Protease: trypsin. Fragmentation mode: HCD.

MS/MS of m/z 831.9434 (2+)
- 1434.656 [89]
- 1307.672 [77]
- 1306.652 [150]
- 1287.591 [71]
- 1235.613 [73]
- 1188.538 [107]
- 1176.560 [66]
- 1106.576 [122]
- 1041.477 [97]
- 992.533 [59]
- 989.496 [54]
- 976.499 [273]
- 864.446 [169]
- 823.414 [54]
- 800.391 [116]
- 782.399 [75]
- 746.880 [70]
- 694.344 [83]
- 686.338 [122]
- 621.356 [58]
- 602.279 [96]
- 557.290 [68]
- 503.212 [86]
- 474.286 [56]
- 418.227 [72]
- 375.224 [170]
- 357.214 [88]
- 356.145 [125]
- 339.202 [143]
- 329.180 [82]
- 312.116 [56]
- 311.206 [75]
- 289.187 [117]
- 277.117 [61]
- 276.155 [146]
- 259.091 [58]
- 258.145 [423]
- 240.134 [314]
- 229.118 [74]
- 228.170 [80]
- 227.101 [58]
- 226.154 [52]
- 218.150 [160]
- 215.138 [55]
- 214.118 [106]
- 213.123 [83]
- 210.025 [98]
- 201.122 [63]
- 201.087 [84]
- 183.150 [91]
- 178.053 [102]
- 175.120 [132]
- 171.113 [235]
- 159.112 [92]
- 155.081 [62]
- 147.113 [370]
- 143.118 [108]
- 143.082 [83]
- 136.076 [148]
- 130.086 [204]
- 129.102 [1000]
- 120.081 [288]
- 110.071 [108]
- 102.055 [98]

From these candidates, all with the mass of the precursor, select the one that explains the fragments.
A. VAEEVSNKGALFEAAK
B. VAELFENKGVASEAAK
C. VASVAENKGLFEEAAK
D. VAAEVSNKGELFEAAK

Candidate C. b and y ions with a match: 7 for A, 7 for B, 16 for C and 11 for D.

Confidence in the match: fairly high, 90%
Matched peaks:
  102.06 imm(E)
  120.08 imm(F)
  129.10 y1-H2O
  130.09 y1-NH3
  143.08 int. AA
  143.12 a2
  147.11 y1
  171.11 b2
  201.09 int. AE
  201.12 y2-NH3
  218.15 y2
  240.13 b3-H2O
  258.15 b3
  259.09 int. EE
  277.12 int. FE
  289.19 y3
  329.18 int. ASVA
  339.20 b4-H2O
  357.21 b4
  418.23 y4
  557.29 b6
  694.34 y6
  746.88 y14^2
  782.40 y15^2
  823.41 p-NH3^2
  864.45 y8
  992.53 y9
  1106.58 y10
  1235.61 y11
  1306.65 y12
Probably co-isolated: KVEEAEPEEFVVEK/2 at m/z 831.42, with b2 228.17, y2 276.16, y3 375.22, y5 621.36, b6 686.34, y8 976.50, b9 1041.48, b10 1188.54, y12 1434.66